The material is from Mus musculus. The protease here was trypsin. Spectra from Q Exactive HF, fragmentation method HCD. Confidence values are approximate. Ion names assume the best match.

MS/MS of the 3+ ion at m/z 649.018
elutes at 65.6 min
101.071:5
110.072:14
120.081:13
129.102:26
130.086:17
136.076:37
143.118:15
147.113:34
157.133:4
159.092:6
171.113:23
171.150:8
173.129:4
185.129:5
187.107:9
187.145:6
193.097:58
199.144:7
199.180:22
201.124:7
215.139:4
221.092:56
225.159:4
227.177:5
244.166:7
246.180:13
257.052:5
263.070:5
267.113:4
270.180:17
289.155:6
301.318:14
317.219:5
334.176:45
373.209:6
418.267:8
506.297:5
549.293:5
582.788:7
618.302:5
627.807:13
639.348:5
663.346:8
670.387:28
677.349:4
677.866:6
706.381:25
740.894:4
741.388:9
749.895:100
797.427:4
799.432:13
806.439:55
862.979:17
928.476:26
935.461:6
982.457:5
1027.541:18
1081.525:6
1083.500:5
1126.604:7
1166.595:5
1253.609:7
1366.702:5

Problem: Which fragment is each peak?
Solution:
147.11	y1
246.18	y2
317.22	y3
418.27	y4
677.87	y13++
706.38	y14++
749.90	y15++
806.44	y16++
862.98	y17++
221.09	b2
334.18	b3
129.10	y1-H2O
130.09	y1-NH3
201.12	y4-NH3++
740.89	y15-H2O++
741.39	y15-NH3++
797.43	y16-H2O++
193.10	a2
143.12	int AV-CO
171.11	int AV
171.15	int VV-CO
187.11	int SV
199.14	int VV
199.18	int LI-CO
227.18	int LI
373.21	int SSVV
136.08	Imm-Y

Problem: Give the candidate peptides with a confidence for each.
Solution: GYLISGSSYARSSVVTAVK
Match confidence: 99%

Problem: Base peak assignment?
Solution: m/z 749.895 is labelled y15++, which refers to the last 15 residues (SGSSYARSSVVTAVK), charge 2+.

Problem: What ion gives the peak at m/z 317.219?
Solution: m/z 317.219 is identified as y3, representing the last 3 residues (AVK), charge 1+.